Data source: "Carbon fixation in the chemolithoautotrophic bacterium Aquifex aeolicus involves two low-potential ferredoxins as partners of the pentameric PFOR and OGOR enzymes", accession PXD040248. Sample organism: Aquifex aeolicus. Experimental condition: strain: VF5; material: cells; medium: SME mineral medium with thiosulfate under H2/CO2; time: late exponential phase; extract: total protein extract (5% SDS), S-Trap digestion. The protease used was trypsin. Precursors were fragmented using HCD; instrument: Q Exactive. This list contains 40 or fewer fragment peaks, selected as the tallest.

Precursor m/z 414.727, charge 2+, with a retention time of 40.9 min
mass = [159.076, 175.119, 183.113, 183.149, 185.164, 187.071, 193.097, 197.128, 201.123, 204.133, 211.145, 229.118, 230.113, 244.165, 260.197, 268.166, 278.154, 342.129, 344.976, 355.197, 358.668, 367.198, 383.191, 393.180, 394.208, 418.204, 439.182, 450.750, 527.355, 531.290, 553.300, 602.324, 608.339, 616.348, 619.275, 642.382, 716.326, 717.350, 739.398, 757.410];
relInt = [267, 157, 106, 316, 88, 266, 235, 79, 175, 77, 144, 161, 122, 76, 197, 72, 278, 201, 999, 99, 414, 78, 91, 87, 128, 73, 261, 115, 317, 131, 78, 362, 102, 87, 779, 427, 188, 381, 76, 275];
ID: ADDGPILK [98%]
Modifications: none
Chemical formula: C36H61N9O13
Share of listed intensity explained: 23%
Organism: Aquifex aeolicus
Neutral mass: 827.439 Da
Cleavage: one end was not made by the enzyme
Residues the ladder does not order: G4-I6, L7-K8
Marked peaks: 260.197 -> y2+ | 527.355 -> y5+ | 642.382 -> y6+ | 757.410 -> y7+ | 187.071 -> b2+ | 739.398 -> y7-H2O+ | 159.076 -> a2+ | 268.166 -> int GPI | 383.191 -> int DGPI